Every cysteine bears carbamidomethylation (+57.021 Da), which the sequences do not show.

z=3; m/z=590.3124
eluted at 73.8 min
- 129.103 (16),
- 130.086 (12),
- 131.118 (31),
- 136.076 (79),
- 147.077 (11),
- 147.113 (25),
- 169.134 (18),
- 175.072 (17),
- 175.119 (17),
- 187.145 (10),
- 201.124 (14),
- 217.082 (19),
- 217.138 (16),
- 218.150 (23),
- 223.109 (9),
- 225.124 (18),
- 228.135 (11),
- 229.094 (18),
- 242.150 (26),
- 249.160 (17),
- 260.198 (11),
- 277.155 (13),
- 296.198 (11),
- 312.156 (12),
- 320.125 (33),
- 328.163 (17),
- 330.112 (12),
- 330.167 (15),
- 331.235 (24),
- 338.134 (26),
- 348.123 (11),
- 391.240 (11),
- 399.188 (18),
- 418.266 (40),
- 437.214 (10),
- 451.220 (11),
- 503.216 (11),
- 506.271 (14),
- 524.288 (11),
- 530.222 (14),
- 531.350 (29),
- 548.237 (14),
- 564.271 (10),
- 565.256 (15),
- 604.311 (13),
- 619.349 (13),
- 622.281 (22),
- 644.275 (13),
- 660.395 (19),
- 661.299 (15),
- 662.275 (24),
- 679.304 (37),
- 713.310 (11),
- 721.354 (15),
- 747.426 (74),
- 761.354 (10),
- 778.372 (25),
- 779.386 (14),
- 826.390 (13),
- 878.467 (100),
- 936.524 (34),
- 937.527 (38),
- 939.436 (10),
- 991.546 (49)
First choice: SSYLNNVLMSELSLAK - high
Elemental formula: C77H129N19O26S | Theoretical neutral mass: 1767.9077 Da | Intensity explained: 66% | Precursor neutral mass: 1767.915 Da | Order not shown by the fragments: none
Peak annotations:
- 129.103 (16) <y1-H2O>,
- 130.086 (12) <y1-NH3>,
- 131.118 (31) <?>,
- 136.076 (79) <Y immonium>,
- 147.077 (11) <a2>,
- 147.113 (25) <y1>,
- 169.134 (18) <?>,
- 175.072 (17) <b2>,
- 175.119 (17) <?>,
- 187.145 (10) <?>,
- 201.124 (14) <y2-NH3>,
- 217.082 (19) <int SE>,
- 217.138 (16) <?>,
- 218.150 (23) <y2>,
- 223.109 (9) <?>,
- 225.124 (18) <?>,
- 228.135 (11) <int LN>,
- 229.094 (18) <int NN>,
- 242.150 (26) <?>,
- 249.160 (17) <int YL-CO>,
- 260.198 (11) <?>,
- 277.155 (13) <int YL>,
- 296.198 (11) <?>,
- 312.156 (12) <int SEL-H2O>,
- 320.125 (33) <b3-H2O>,
- 328.163 (17) <int NNV>,
- 330.112 (12) <int MSE-H2O>,
- 330.167 (15) <int SEL>,
- 331.235 (24) <y3>,
- 338.134 (26) <b3>,
- 348.123 (11) <int MSE>,
- 391.240 (11) <?>,
- 399.188 (18) <?>,
- 418.266 (40) <y4>,
- 437.214 (10) <?>,
- 451.220 (11) <b4>,
- 503.216 (11) <?>,
- 506.271 (14) <?>,
- 524.288 (11) <?>,
- 530.222 (14) <?>,
- 531.350 (29) <y5>,
- 548.237 (14) <b5-NH3>,
- 564.271 (10) <?>,
- 565.256 (15) <b5>,
- 604.311 (13) <?>,
- 619.349 (13) <?>,
- 622.281 (22) <?>,
- 644.275 (13) <?>,
- 660.395 (19) <y6>,
- 661.299 (15) <b6-H2O>,
- 662.275 (24) <b6-NH3>,
- 679.304 (37) <b6>,
- 713.310 (11) <?>,
- 721.354 (15) <?>,
- 747.426 (74) <y7>,
- 761.354 (10) <b7-NH3>,
- 778.372 (25) <b7>,
- 779.386 (14) <?>,
- 826.390 (13) <?>,
- 878.467 (100) <y8>,
- 936.524 (34) <?>,
- 937.527 (38) <?>,
- 939.436 (10) <?>,
- 991.546 (49) <y9>

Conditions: Proteolysis: trypsin. For these spectra the fragmentation method was HCD.